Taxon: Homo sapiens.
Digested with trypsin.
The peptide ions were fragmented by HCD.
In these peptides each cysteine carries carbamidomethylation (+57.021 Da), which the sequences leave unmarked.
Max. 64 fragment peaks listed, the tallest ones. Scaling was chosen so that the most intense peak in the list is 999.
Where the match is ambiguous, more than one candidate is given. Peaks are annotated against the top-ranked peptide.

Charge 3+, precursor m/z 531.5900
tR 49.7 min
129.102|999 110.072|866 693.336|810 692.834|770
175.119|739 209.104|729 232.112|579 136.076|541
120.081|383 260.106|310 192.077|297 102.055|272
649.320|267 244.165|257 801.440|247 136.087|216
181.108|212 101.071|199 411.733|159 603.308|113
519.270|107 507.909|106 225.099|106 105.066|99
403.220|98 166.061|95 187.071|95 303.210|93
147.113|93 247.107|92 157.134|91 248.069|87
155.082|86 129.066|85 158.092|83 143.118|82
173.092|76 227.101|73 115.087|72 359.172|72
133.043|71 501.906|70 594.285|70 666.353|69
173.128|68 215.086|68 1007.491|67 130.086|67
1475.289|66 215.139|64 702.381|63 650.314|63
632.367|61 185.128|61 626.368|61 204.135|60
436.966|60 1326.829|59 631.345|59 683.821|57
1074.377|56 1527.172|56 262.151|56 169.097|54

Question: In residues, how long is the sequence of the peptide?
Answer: A total of 13 residues.

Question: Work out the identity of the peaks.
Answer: 175.119 is y1; 262.151 is y2; 666.353 is y5; 411.733 is y6(2+); 649.320 is y10(2+); 692.834 is y11(2+); 209.104 is b2; 158.092 is y1-17; 403.220 is y6-17(2+); 1007.491 is y8-17; 181.108 is a2; 101.071 is immonium Q; 110.072 is immonium H; 133.043 is immonium C(cam); 136.076 is immonium Y; 693.336 is y11(2+) isotope

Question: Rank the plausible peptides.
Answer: AHSCLSDRLQYSR - firm, 99%

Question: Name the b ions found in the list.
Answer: b2.

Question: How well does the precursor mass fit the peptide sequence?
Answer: m/z calculated: 531.5915. Resulting error: -2.7 ppm.

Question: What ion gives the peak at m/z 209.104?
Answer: m/z 209.104 represents b2, namely the first 2 residues (AH), charge 1+.